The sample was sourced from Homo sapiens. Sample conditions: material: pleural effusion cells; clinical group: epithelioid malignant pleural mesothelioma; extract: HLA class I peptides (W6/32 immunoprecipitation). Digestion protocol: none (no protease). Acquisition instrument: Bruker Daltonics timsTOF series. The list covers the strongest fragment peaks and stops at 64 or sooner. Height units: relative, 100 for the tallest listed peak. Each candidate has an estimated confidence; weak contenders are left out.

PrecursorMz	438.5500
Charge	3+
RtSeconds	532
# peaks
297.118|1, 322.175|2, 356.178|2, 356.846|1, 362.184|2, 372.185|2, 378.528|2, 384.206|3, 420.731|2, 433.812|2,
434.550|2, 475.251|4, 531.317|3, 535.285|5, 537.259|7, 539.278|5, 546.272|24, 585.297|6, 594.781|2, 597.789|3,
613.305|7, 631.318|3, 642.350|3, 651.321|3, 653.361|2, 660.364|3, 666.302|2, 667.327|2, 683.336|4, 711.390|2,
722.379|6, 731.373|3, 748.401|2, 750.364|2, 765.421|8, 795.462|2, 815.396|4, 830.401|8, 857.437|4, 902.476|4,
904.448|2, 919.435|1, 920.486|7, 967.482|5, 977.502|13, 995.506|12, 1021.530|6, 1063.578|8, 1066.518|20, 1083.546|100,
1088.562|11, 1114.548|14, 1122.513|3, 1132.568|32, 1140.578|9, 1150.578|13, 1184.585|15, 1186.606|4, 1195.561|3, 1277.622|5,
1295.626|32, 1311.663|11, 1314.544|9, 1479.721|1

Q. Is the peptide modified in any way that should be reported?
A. None.

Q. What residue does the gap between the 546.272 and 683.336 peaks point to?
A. They sit 137.064 apart, and that matches histidine (H) (residue mass 137.059).

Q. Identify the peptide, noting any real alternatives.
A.
- ETPRFHARHY - 99%

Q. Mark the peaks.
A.
y3: 475.25
y4: 546.27
y5: 683.34
y6: 830.40
y8: 1083.55
y9: 1184.59
b5: 631.32
b8: 995.51
b9: 1132.57
y5-17: 666.30
y8-17: 1066.52
b5-18: 613.31
b6-18: 750.36
b8-18: 977.50
b9-18: 1114.55
internal PRFHAR: 765.42